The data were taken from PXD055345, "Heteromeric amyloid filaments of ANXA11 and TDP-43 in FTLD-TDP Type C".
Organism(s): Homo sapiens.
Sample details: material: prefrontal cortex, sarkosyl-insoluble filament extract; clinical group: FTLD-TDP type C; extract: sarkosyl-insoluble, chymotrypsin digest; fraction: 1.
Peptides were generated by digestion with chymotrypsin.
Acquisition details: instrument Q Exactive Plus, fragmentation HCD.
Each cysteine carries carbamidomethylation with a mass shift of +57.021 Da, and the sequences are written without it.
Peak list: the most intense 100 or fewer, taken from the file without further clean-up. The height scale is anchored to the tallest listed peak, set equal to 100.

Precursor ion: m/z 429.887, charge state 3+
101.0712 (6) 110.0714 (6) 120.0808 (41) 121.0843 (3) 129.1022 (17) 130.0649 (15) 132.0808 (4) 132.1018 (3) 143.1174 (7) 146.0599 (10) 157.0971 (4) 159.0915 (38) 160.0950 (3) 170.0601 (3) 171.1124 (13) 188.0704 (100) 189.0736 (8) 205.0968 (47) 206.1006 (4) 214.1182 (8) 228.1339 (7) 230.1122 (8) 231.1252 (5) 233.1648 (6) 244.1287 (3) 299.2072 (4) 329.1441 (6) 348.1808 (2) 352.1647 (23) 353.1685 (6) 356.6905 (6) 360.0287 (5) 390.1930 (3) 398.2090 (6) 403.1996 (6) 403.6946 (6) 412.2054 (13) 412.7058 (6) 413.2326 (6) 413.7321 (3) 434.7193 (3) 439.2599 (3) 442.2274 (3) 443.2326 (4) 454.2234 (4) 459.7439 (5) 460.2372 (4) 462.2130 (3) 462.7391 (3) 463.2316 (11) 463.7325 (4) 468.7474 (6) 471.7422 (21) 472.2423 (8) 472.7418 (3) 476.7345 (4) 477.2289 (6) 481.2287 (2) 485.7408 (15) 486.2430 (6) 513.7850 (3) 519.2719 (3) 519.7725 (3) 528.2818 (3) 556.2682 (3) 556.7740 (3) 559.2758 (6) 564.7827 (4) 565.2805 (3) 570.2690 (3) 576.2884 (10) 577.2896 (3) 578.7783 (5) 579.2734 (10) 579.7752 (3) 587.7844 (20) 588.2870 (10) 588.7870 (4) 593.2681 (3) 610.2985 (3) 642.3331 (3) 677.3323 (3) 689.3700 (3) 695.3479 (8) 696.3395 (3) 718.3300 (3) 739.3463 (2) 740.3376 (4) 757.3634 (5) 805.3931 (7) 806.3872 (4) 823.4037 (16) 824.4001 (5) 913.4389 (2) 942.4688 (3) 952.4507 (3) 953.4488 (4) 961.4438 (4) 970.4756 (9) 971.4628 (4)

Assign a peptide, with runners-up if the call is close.
- LGGVDKHTQFW - almost certain

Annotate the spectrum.
205.0968 = y1, 120.0808 = immonium F, 159.0915 = immonium W, 352.1647 = y2, 587.7844 = y10++, 171.1124 = b2, 588.2870 = y10++ isotope, 579.2734 = y10-NH3++, 214.1182 = internal GGV, 228.1339 = b3, 143.1174 = a2, 468.7474 = b9++, 559.2758 = y9++, 329.1441 = internal GGVD, 353.1685 = y2 isotope, 110.0714 = immonium H, 101.0712 = immonium Q, 578.7783 = y10-H2O++, 459.7439 = b9-H2O++, 206.1006 = y1 isotope, 961.4438 = y7, 460.2372 = b9-NH3++, 588.7870 = y10++ 2nd isotope, 121.0843 = immonium F isotope, 579.7752 = y10-NH3++ isotope, 442.2274 = b5, 718.3300 = y5, 462.2130 = y3-H2O, 689.3700 = b7-H2O, 160.0950 = immonium W isotope, 481.2287 = y7++

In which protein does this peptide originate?
ADP/ATP translocase 3 (SLC25A6, P12236), residues 100 to 110.

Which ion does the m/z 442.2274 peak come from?
m/z 442.2274 is identified as b5, representing the first 5 residues (LGGVD), charge 1+.

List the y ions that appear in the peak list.
y1, y2, y5, y7, y9 and y10.

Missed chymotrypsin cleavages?
The missed-cleavage count is 2, with no cut after L1 and F10.